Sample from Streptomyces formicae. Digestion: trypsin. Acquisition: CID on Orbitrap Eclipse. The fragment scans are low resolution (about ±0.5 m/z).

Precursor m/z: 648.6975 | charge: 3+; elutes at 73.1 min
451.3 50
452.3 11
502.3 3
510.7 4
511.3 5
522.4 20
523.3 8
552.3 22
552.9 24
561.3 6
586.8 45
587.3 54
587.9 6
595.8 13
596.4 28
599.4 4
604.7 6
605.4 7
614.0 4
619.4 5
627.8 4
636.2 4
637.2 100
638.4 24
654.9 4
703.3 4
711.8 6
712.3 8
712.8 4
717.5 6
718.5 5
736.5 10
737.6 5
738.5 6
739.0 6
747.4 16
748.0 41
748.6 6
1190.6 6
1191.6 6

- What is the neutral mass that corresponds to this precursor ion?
  Using (m/z − 1.00728) × 3, the mass is 1943.071 Da.

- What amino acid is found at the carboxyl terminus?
  Residue: lysine (K).

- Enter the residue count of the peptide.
  Residue count: 13.

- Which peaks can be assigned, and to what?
  451.3 is y1; 522.4 is y2; 637.2 is y3; 736.5 is y4; 717.5 is b4; 510.7 is b7^2; 561.3 is b8^2; 712.3 is b11^2; 747.4 is b12^2; 619.4 is y3-H2O; 552.3 is b8-H2O^2; 1190.6 is b9-H2O; 595.8 is b9-H2O^2; 738.5 is b12-H2O^2; 452.3 is y1 isotope; 523.3 is y2 isotope; 638.4 is y3 isotope; 737.6 is y4 isotope

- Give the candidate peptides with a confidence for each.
  (+304.21)-LDALTDSTSVDAK(+304.21)
Probability: 0.99

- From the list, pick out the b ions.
  b4, b7, b8, b11 and b12.